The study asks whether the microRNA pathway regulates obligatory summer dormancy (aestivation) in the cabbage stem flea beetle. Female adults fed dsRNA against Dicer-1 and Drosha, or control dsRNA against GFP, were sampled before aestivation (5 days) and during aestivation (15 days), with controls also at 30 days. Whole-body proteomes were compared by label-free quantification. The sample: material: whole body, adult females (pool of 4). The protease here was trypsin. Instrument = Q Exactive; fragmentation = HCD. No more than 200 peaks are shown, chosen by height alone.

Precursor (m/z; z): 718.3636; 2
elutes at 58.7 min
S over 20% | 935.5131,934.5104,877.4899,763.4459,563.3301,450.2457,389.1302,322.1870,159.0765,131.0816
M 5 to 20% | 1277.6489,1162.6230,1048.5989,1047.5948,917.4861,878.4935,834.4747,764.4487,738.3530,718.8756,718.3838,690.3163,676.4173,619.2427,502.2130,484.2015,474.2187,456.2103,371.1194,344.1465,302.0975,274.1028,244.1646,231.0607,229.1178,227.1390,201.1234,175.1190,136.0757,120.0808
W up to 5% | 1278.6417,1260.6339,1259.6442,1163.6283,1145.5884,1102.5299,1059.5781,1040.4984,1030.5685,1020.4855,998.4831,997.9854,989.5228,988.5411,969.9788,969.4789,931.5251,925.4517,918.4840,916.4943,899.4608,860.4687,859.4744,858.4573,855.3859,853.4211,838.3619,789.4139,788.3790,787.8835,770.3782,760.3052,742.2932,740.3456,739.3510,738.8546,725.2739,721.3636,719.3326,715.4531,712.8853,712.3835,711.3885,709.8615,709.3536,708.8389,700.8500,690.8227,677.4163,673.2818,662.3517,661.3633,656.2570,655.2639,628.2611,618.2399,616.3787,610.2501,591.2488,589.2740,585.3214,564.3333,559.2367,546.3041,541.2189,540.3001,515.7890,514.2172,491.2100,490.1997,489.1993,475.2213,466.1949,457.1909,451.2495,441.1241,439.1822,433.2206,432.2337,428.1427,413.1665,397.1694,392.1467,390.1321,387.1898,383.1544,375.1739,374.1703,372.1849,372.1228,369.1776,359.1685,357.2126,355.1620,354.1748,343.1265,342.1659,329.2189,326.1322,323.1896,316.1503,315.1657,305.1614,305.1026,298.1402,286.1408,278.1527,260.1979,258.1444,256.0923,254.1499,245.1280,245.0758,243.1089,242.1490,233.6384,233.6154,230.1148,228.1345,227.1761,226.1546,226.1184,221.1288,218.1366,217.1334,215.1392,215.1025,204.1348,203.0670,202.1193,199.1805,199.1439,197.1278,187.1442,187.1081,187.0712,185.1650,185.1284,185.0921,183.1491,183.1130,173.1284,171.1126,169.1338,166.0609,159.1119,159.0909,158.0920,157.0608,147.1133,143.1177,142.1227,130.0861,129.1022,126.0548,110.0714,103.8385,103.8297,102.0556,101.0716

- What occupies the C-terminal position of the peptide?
  R, that is, arginine.

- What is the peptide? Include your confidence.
  1. SADDLGNSLLQFR, 0.99

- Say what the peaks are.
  [(175.12, "y1"), (322.19, "y2"), (450.25, "y3"), (563.33, "y4"), (676.42, "y5"), (763.45, "y6"), (877.49, "y7"), (934.51, "y8"), (1047.59, "y9"), (1162.62, "y10"), (1277.65, "y11"), (159.08, "b2"), (274.10, "b3"), (389.13, "b4"), (502.21, "b5"), (559.24, "b6"), (673.28, "b7"), (760.31, "b8"), (158.09, "y1-NH3"), (305.16, "y2-NH3"), (432.23, "y3-H2O"), (433.22, "y3-NH3"), (546.30, "y4-NH3"), (859.47, "y7-H2O"), (860.47, "y7-NH3"), (916.49, "y8-H2O"), (917.49, "y8-NH3"), (1030.57, "y9-NH3"), (515.79, "y9-NH3(2+)"), (1145.59, "y10-NH3"), (1259.64, "y11-H2O"), (256.09, "b3-H2O"), (371.12, "b4-H2O"), (484.20, "b5-H2O"), (655.26, "b7-H2O"), (656.26, "b7-NH3"), (742.29, "b8-H2O"), (855.39, "b9-H2O"), (131.08, "a2"), (474.22, "a5"), (709.35, "parent-H2O(2+)"), (143.12, "LG-CO internal"), (171.11, "LG internal"), (173.13, "SL-CO internal"), (183.11, "SL-H2O internal"), (187.07, "AD internal"), (199.18, "LL-CO internal"), (201.12, "SL internal"), (203.07, "DD-CO internal"), (227.18, "LL internal"), (229.12, "DL internal"), (231.06, "DD internal"), (242.15, "LQ internal"), (286.14, "DLG internal"), (302.10, "ADD internal"), (315.17, "NSL internal"), (344.15, "DDL internal"), (372.18, "LGNS internal"), (101.07, "imm(Q)"), (120.08, "imm(F)"), (323.19, "y2 M+1"), (372.12, "b4-H2O M+1"), (390.13, "b4 M+1"), (451.25, "y3 M+1"), (475.22, "a5 M+1"), (564.33, "y4 M+1"), (677.42, "y5 M+1"), (709.86, "parent-H2O(2+) M+1"), (764.45, "y6 M+1"), (878.49, "y7 M+1"), (918.48, "y8-NH3 M+1"), (935.51, "y8 M+1"), (1048.60, "y9 M+1"), (1163.63, "y10 M+1"), (1278.64, "y11 M+1")]

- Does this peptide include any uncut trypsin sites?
  The peptide contains none.

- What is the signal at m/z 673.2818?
  Assignment for m/z 673.2818: b7, i.e. the first 7 residues (SADDLGN), charge 1+.

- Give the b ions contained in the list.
  b2, b3, b4, b5, b6, b7 and b8.